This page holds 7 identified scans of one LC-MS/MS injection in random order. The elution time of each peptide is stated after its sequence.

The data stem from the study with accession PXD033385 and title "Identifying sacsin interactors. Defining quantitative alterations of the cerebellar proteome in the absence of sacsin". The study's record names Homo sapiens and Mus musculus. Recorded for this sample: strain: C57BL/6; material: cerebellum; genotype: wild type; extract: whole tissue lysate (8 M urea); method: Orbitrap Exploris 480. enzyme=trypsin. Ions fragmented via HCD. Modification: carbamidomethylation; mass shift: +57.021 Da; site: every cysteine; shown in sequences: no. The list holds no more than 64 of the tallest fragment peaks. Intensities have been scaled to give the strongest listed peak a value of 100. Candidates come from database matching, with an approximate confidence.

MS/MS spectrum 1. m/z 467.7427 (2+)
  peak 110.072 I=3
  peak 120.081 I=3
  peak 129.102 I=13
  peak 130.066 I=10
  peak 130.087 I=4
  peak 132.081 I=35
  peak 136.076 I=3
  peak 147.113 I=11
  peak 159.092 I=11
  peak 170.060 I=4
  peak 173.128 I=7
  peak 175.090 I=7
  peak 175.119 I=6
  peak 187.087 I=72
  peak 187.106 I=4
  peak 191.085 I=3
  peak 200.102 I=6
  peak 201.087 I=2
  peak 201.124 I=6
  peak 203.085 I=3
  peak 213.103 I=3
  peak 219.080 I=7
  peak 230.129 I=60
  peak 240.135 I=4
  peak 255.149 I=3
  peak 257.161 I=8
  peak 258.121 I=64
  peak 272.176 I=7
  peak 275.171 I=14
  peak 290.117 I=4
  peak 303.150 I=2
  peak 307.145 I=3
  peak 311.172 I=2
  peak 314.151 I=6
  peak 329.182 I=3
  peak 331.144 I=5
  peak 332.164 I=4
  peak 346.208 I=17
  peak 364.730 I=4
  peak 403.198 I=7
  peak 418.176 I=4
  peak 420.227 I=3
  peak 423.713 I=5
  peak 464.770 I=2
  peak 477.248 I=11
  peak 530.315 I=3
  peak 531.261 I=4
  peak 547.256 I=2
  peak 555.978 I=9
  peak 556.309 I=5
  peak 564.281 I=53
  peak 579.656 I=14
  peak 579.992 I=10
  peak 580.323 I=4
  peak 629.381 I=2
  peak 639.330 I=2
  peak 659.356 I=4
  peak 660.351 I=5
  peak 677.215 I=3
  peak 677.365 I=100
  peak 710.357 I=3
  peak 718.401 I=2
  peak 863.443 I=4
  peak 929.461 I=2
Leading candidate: AWLSMAQK (confident)
Peak labels: 129.102 = y1-H2O, 130.087 = y1-NH3, 147.113 = y1, 159.092 = immonium W, 173.128 = internal LS-CO, 175.090 = internal MA-CO, 191.085 = internal SM-CO, 200.102 = internal AQ, 201.124 = internal LS, 203.085 = internal MA, 219.080 = internal SM, 230.129 = a2, 257.161 = y2-H2O, 258.121 = b2, 275.171 = y2, 290.117 = internal SMA, 314.151 = internal LSM-H2O, 329.182 = y3-NH3, 331.144 = internal MAQ, 332.164 = internal LSM, 346.208 = y3, 403.198 = internal LSMA, 418.176 = internal SMAQ, 423.713 = y7-NH3 2+, 477.248 = y4, 547.256 = y5-NH3, 564.281 = y5, 659.356 = y6-H2O, 677.365 = y6, 863.443 = y7
tR = 39.2 min

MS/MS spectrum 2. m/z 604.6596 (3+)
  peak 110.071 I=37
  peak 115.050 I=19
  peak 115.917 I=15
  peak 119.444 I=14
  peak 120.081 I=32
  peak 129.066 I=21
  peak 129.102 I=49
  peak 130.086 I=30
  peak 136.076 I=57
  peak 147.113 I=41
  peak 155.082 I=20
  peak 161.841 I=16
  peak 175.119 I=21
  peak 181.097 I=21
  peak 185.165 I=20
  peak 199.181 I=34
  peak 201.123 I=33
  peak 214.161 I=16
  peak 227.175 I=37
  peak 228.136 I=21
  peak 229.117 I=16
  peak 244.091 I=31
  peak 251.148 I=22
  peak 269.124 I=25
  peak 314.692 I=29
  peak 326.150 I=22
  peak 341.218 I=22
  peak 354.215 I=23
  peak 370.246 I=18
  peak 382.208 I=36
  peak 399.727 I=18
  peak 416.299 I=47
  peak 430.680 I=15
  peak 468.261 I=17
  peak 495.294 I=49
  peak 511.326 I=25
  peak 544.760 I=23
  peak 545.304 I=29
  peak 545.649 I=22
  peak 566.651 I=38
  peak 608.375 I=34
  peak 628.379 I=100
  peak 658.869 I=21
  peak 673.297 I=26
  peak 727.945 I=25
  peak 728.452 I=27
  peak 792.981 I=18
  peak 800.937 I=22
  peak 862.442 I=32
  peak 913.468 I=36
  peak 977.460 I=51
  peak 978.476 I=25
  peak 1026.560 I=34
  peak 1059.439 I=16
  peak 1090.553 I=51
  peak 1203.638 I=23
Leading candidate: GGPGGGLIIIDSM[Oxidation]PDIRK (confident)
Peak labels: 115.050 = b2, 129.102 = y1-H2O, 130.086 = y1-NH3, 147.113 = y1, 269.124 = b4, 314.692 = y5 2+, 326.150 = b5, 341.218 = internal GGLI, 382.208 = internal PGGGL, 416.299 = y3, 495.294 = internal PGGGLI, 628.379 = y5, 658.869 = y11 2+, 800.937 = y15 2+, 862.442 = y7, 913.468 = y8-CH4SO, 977.460 = y8, 1026.560 = y9-CH4SO, 1090.553 = y9, 1203.638 = y10
tR = 60.7 min

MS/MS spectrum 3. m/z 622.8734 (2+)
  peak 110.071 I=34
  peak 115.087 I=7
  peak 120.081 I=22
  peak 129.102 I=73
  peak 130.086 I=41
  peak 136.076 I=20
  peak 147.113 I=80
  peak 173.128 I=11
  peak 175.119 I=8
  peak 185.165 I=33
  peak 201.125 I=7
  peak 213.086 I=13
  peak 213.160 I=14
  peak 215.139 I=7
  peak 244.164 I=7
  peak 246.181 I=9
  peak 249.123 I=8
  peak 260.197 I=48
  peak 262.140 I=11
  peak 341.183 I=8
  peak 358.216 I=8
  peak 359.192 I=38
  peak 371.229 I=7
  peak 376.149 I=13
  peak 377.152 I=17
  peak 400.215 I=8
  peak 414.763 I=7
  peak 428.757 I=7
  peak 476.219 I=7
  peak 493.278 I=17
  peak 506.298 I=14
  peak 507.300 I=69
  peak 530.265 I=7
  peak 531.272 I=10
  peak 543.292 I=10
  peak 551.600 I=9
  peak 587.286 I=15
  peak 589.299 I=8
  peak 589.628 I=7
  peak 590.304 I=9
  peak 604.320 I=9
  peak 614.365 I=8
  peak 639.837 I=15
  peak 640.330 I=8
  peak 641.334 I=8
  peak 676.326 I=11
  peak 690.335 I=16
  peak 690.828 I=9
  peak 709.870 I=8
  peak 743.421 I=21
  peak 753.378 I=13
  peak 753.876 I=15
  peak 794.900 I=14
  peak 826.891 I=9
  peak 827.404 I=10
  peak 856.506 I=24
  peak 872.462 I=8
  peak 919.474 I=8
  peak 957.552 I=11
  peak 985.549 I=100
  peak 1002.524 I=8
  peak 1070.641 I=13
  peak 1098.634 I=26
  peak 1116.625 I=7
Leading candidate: KRMDLVLELK (confident)
Peak labels: 129.102 = y1-H2O, 130.086 = y1-NH3, 147.113 = y1, 260.197 = y2, 371.229 = y3-H2O, 428.757 = b7 2+, 493.278 = b8 2+, 531.272 = b4, 614.365 = precursor-NH3 2+, 743.421 = b6, 856.506 = b7, 957.552 = a8, 985.549 = b8, 1070.641 = a9, 1098.634 = b9
tR = 37.7 min

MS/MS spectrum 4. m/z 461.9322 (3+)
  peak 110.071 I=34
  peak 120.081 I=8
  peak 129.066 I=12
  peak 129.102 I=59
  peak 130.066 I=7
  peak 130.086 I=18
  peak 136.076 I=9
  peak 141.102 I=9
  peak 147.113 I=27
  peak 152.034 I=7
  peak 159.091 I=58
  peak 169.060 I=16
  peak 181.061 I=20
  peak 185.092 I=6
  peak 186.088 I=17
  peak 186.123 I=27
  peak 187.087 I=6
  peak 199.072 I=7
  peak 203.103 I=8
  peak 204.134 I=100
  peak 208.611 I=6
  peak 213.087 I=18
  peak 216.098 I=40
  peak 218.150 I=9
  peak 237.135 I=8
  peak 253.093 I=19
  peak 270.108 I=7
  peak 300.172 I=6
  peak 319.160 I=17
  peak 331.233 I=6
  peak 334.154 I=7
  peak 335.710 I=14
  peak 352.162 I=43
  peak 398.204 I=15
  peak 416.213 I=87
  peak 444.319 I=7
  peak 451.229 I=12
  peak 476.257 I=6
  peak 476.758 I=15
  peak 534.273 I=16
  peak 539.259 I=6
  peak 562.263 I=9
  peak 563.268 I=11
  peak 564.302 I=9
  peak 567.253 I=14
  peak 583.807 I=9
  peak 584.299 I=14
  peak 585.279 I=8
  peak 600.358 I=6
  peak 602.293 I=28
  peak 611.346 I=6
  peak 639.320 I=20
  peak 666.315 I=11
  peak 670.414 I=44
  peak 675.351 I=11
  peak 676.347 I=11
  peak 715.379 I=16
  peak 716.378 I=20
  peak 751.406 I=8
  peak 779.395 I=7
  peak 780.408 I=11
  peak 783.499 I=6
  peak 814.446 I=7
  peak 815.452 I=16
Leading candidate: GQTEGKIPELLAK (confident)
Peak labels: 129.102 = y1-H2O, 130.086 = y1-NH3, 147.113 = y1, 169.060 = b2-NH3, 186.088 = b2, 218.150 = y2, 270.108 = b3-NH3, 331.233 = y3, 335.710 = y6 2+, 444.319 = y4, 670.414 = y6, 783.499 = y7
tR = 35.8 min

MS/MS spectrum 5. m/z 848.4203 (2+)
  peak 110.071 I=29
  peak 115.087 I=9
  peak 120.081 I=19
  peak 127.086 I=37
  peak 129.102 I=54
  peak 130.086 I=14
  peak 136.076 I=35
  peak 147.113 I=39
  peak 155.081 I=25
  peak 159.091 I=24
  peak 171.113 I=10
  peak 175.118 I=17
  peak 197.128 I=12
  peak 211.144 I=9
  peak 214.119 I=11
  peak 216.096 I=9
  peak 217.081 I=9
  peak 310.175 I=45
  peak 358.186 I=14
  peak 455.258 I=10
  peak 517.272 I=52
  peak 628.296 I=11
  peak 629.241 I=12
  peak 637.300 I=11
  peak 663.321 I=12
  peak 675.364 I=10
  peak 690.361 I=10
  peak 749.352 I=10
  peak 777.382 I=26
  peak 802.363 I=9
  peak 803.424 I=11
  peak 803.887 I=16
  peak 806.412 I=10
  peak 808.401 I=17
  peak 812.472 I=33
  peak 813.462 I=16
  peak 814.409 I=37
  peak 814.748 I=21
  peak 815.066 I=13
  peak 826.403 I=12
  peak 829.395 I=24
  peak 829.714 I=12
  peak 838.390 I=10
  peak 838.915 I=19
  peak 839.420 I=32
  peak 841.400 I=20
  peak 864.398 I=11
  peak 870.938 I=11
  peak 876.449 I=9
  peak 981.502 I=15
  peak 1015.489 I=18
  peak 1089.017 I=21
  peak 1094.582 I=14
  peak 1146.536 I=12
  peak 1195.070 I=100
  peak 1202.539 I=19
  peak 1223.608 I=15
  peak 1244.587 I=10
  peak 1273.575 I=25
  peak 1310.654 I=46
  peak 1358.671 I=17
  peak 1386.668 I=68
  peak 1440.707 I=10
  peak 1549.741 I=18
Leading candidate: AAGWSELSERDAIYK (confident)
Peak labels: 115.087 = a2, 129.102 = y1-H2O, 130.086 = y1-NH3, 136.076 = immonium Y, 147.113 = y1, 159.091 = immonium W, 310.175 = y2, 628.296 = b12-H2O 2+, 637.300 = b12 2+, 777.382 = y13 2+, 802.363 = b8, 803.887 = y14-H2O 2+, 839.420 = precursor-H2O 2+, 876.449 = y7-H2O, 981.502 = y8, 1094.582 = y9, 1202.539 = b11, 1223.608 = y10, 1273.575 = b12, 1310.654 = y11, 1358.671 = a13, 1386.668 = b13, 1549.741 = b14
tR = 43.3 min

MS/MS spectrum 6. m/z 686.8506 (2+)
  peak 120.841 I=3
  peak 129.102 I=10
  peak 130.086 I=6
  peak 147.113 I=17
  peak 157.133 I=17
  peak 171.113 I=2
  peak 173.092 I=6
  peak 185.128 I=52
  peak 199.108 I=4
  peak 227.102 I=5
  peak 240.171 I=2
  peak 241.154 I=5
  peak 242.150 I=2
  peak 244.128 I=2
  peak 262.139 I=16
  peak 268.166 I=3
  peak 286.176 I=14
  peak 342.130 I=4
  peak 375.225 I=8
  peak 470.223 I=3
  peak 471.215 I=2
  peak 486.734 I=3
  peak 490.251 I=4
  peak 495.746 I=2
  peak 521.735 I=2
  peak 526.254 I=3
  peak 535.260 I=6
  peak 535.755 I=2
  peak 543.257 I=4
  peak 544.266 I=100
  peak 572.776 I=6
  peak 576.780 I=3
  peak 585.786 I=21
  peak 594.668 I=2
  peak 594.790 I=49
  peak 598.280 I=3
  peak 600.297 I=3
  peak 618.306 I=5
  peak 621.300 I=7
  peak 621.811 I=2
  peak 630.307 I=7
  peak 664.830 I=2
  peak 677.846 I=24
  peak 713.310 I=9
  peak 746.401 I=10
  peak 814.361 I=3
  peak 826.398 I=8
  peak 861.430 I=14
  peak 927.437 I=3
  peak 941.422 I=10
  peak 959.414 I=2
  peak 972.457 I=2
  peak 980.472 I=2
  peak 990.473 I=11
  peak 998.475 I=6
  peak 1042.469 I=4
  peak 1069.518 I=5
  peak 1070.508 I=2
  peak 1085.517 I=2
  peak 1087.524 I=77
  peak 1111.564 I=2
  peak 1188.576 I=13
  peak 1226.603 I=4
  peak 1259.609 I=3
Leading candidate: LATPEDKQDIDK (confident)
Peak labels: 129.102 = y1-H2O, 130.086 = y1-NH3, 147.113 = y1, 157.133 = a2, 171.113 = internal TP-CO, 173.092 = internal AT, 185.128 = b2, 199.108 = internal TP, 227.102 = internal PE, 244.128 = y2-H2O, 262.139 = y2, 268.166 = b3-H2O, 286.176 = b3, 342.130 = internal PED, 375.225 = y3, 470.223 = internal PEDK, 486.734 = y8-H2O 2+, 490.251 = y4, 535.260 = y9-H2O 2+, 535.755 = y9-NH3 2+, 544.266 = y9 2+, 585.786 = y10-H2O 2+, 594.790 = y10 2+, 598.280 = internal PEDKQ, 600.297 = y5-H2O, 618.306 = y5, 621.300 = y11-H2O 2+, 630.307 = y11 2+, 677.846 = precursor-H2O 2+, 713.310 = internal PEDKQD, 746.401 = y6, 861.430 = y7, 972.457 = y8-H2O, 980.472 = b9-H2O, 990.473 = y8, 998.475 = b9, 1069.518 = y9-H2O, 1070.508 = y9-NH3, 1087.524 = y9, 1111.564 = b10, 1188.576 = y10, 1259.609 = y11
tR = 19.8 min

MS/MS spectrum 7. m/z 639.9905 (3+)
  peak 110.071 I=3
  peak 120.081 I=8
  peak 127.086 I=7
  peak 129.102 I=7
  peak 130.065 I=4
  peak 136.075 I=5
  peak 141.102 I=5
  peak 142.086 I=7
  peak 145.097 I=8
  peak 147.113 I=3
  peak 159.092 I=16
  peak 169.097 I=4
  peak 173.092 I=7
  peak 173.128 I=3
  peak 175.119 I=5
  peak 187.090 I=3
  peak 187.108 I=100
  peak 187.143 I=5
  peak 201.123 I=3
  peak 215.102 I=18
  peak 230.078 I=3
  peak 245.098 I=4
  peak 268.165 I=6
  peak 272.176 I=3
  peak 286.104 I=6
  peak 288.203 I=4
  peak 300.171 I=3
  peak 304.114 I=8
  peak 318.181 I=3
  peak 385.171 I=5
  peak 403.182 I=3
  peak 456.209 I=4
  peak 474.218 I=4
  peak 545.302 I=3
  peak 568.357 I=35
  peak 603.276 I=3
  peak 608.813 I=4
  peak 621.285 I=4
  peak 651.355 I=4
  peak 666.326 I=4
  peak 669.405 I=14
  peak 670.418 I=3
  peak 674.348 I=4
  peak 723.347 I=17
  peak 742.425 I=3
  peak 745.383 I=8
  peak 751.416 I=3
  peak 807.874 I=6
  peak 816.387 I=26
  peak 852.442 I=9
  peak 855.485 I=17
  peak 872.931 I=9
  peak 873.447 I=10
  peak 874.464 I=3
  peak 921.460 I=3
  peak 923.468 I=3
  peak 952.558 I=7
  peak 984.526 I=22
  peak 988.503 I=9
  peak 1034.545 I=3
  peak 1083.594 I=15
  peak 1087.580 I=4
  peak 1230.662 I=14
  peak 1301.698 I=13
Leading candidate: DVSDTVAFVEWTPPRAK (fairly confident)
Peak labels: 120.081 = immonium F, 129.102 = y1-H2O, 147.113 = y1, 159.092 = immonium W, 187.108 = a2, 201.123 = y2-NH3, 215.102 = b2, 286.104 = internal SDT-H2O, 304.114 = internal SDT, 318.181 = internal VAF, 403.182 = internal VSDT, 568.357 = y5, 651.355 = y11 2+, 669.405 = y6, 751.416 = y13 2+, 852.442 = y15 2+, 855.485 = y7, 984.526 = y8, 1083.594 = y9, 1230.662 = y10, 1301.698 = y11
tR = 59.1 min